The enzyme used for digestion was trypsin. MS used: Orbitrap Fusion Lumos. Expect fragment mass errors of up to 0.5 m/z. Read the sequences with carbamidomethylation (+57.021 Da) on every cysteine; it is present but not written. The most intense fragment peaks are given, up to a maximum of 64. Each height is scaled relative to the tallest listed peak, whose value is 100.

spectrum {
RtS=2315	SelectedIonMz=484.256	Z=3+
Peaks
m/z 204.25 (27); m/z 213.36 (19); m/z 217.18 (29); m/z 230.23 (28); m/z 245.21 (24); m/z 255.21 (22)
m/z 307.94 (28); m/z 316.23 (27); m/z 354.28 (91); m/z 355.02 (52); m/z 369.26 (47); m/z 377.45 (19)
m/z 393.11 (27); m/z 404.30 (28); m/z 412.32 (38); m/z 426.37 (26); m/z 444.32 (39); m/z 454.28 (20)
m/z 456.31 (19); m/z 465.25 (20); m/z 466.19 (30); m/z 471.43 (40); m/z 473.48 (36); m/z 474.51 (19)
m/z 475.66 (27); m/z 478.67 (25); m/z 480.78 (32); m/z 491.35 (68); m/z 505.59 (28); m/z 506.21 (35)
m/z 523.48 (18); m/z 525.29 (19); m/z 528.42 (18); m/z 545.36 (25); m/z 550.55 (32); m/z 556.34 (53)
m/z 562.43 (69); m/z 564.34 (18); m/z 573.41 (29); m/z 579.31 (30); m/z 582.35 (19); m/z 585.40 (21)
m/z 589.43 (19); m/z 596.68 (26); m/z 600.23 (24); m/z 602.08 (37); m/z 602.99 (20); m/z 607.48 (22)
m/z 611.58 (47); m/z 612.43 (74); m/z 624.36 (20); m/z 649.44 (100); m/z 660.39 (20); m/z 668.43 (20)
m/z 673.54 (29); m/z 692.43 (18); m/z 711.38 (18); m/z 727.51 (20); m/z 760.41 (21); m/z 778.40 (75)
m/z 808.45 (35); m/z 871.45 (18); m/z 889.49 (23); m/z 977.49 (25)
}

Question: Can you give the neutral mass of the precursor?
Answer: With 1.00728 as the proton mass, (m/z − 1.00728) × 3 = 1449.746 Da.

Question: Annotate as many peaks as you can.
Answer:
y(2)	204.25
y(4)	404.30
y(5)	491.35
y(6)	562.43
y(7)	649.44
y(8)	778.40
y(10)	977.49
y(12)^2+	611.58
b(2)	230.23
b(5)	545.36
b(6)	673.54
b(8)	889.49
b(9)^2+	480.78
b(12)^2+	624.36
b(4)-H2O	456.31
b(8)-H2O	871.45
precursor-H2O^3+	478.67

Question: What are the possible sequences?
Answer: TKPFAQESASSLGK 0.99

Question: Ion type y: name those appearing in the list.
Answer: y2, y4, y5, y6, y7, y8, y10 and y12.

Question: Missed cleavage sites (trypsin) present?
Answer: No missed sites.